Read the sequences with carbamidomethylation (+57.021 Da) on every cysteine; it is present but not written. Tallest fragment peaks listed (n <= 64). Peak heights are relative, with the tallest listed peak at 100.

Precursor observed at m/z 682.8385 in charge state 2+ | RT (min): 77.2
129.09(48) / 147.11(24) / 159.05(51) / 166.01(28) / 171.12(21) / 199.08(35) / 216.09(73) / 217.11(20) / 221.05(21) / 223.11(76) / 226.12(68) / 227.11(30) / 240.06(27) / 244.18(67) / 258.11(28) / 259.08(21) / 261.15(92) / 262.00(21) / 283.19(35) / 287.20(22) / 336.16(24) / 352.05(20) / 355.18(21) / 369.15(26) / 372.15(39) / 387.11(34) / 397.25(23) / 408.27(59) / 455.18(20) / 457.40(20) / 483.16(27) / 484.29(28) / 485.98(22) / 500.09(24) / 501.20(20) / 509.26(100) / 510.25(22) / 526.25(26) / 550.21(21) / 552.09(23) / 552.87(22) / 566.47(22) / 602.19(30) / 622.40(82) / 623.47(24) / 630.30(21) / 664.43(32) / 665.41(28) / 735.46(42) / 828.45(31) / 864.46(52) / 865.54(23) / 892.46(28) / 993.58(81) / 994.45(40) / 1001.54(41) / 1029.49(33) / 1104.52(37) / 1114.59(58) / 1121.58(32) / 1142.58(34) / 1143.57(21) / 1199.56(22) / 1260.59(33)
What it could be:
#1 NEQEEILTFNK | 0.99
Mods: none | Molecular formula: C59H93N15O22 | Calculated mass: 1363.6620 Da | Error: +0.4 ppm | Bonds covered: 9 of 10 | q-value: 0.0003 | Measured neutral mass: 1363.662 Da | Order taken from the database: N1-E2
What each peak is:
129.09(48) <y1-H2O> / 147.11(24) <y1> / 159.05(51) <none> / 166.01(28) <none> / 171.12(21) <none> / 199.08(35) <none> / 216.09(73) <a2> / 217.11(20) <none> / 221.05(21) <none> / 223.11(76) <none> / 226.12(68) <b2-H2O> / 227.11(30) <none> / 240.06(27) <none> / 244.18(67) <b2> / 258.11(28) <none> / 259.08(21) <none> / 261.15(92) <y2> / 262.00(21) <none> / 283.19(35) <none> / 287.20(22) <none> / 336.16(24) <none> / 352.05(20) <none> / 355.18(21) <b3-NH3> / 369.15(26) <none> / 372.15(39) <b3> / 387.11(34) <none> / 397.25(23) <none> / 408.27(59) <y3> / 455.18(20) <none> / 457.40(20) <none> / 483.16(27) <b4-H2O> / 484.29(28) <b4-NH3> / 485.98(22) <none> / 500.09(24) <none> / 501.20(20) <b4> / 509.26(100) <y4> / 510.25(22) <y4 isotope> / 526.25(26) <none> / 550.21(21) <none> / 552.09(23) <none> / 552.87(22) <none> / 566.47(22) <none> / 602.19(30) <none> / 622.40(82) <y5> / 623.47(24) <y5 isotope> / 630.30(21) <b5> / 664.43(32) <none> / 665.41(28) <none> / 735.46(42) <y6> / 828.45(31) <none> / 864.46(52) <y7> / 865.54(23) <y7 isotope> / 892.46(28) <none> / 993.58(81) <y8> / 994.45(40) <y8 isotope> / 1001.54(41) <none> / 1029.49(33) <none> / 1104.52(37) <b9> / 1114.59(58) <none> / 1121.58(32) <y9> / 1142.58(34) <none> / 1143.57(21) <none> / 1199.56(22) <none> / 1260.59(33) <none>

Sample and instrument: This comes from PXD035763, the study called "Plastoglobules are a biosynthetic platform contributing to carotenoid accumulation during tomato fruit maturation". Sample: Solanum lycopersicum. The sample: strain: Micro-Tom; material: fruit plastoglobules. For digestion, trypsin was used. Instrument: Orbitrap Exploris 480. Fragments were measured at unit resolution, so match them within 0.5 m/z.